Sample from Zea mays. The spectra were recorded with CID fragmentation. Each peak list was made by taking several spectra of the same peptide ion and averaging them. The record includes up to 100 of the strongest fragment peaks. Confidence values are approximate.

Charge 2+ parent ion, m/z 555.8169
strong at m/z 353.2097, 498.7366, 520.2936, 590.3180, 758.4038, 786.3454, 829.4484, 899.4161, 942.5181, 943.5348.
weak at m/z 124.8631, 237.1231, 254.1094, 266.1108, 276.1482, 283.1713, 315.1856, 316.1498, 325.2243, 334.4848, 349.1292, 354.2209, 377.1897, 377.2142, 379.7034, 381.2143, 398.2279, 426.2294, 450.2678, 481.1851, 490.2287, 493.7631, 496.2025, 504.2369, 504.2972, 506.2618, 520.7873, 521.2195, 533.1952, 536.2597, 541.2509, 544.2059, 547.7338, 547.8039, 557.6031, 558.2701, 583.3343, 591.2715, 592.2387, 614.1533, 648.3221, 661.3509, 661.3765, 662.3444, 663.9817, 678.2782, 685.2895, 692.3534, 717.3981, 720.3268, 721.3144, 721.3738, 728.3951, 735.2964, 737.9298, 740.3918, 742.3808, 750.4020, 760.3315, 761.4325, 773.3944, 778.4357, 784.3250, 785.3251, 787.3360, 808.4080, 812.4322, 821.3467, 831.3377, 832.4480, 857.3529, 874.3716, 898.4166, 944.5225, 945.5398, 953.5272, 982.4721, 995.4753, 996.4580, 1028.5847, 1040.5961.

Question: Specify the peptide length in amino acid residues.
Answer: It has 12 residues.

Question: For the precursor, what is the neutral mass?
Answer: 1109.619 Da, calculated as (m/z − 1.00728) × 2.

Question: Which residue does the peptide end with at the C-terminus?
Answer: Residue: arginine (R).

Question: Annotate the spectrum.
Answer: {"y_3-NH3": 316.1498, "a_4": 325.2243, "b_4": 353.2097, "y_8(2+)": 379.7034, "int. PASGL": 426.2294, "b_5": 450.2678, "y_11(2+)": 520.2936, "y_11(2+) M+1": 520.7873, "y_6": 590.3180, "y_7": 661.3509, "y_7 M+1": 662.3444, "y_8-H2O": 740.3918, "y_8": 758.4038, "b_9": 778.4357, "y_9-NH3": 812.4322, "y_9": 829.4484, "y_10": 942.5181, "y_10 M+1": 943.5348, "y_10 M+2": 944.5225, "y_10 M+3": 945.5398}

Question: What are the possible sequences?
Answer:
  APLAPASGLASR (prob. 99%)